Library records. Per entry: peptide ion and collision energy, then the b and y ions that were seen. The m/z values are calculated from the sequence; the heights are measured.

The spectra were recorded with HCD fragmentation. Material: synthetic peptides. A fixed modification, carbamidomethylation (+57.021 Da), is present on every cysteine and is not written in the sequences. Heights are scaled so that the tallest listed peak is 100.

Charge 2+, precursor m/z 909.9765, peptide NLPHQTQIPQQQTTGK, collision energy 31
204.13 : 3 = y2+, 228.13 : 4 = b2+, 305.18 : 4 = y3+,
325.19 : 3 = b3+, 406.23 : 8 = y4+, 462.25 : 5 = b4+,
534.29 : 6 = y5+, 590.30 : 5 = b5+, 662.35 : 2 = y6+,
691.35 : 4 = b6+, 747.89 : 9 = y13++, 790.41 : 1 = y7+,
796.41 : 100 = y14++, 819.41 : 7 = b7+, 852.96 : 5 = y15++,
887.46 : 60 = y8+, 932.49 : 28 = b8+, 1000.54 : 7 = y9+,
1128.60 : 4 = y10+, 1229.65 : 13 = y11+, 1357.71 : 6 = y12+,
1494.77 : 4 = y13+, 1591.82 : 3 = y14+

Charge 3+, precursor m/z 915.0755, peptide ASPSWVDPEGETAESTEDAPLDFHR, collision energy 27
159.08 : 9 = b2+, 175.12 : 13 = y1+, 256.13 : 3 = b3+,
312.18 : 12 = y2+, 343.16 : 9 = b4+, 392.71 : 23 = y6++,
428.23 : 12 = y7++, 459.25 : 20 = y3+, 485.74 : 4 = y8++,
529.24 : 13 = b5+, 550.26 : 4 = y9++, 574.27 : 12 = y4+,
600.79 : 4 = y10++, 628.31 : 19 = b6+, 644.30 : 7 = y11++,
687.36 : 6 = y5+, 708.82 : 4 = y12++, 743.34 : 7 = b7+,
744.34 : 7 = y13++, 784.41 : 72 = y6+, 794.87 : 7 = y14++,
855.45 : 30 = y7+, 859.39 : 3 = y15++, 887.90 : 9 = y16++,
970.47 : 26 = y8+, 1000.95 : 100 = y18++, 1058.46 : 48 = y19++,
1099.52 : 20 = y9+, 1107.99 : 29 = y20++, 1200.56 : 10 = y10+,
1201.03 : 13 = y21++, 1244.55 : 12 = y22++, 1287.60 : 17 = y11+,
1293.07 : 4 = y23++, 1416.64 : 7 = y12+, 1487.68 : 4 = y13+,
1543.65 : 1 = b15+, 1588.72 : 3 = y14+, 1774.79 : 1 = y16+

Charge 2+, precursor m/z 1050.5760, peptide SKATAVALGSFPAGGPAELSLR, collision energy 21
558.32 : 25 = b6+, 742.45 : 50 = b8+, 1033.57 : 75 = b11+,
1067.58 : 100 = y11+, 1358.71 : 50 = y14+

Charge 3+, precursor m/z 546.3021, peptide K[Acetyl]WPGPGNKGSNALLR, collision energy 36
175.12 : 10 = y1+, 288.20 : 2 = y2+, 357.19 : 11 = b2+,
401.29 : 1 = y3+, 429.76 : 1 = y8++, 454.24 : 1 = b3+,
472.32 : 4 = y4+, 486.78 : 2 = y9++, 515.29 : 4 = y10++,
563.82 : 49 = y11++, 586.37 : 1 = y5+, 592.33 : 45 = y12++,
640.86 : 100 = y13++, 673.40 : 8 = y6+, 730.42 : 49 = y7+,
733.90 : 2 = y14++, 858.52 : 14 = y8+, 972.56 : 7 = y9+,
1029.58 : 9 = y10+, 1126.63 : 5 = y11+, 1183.65 : 5 = y12+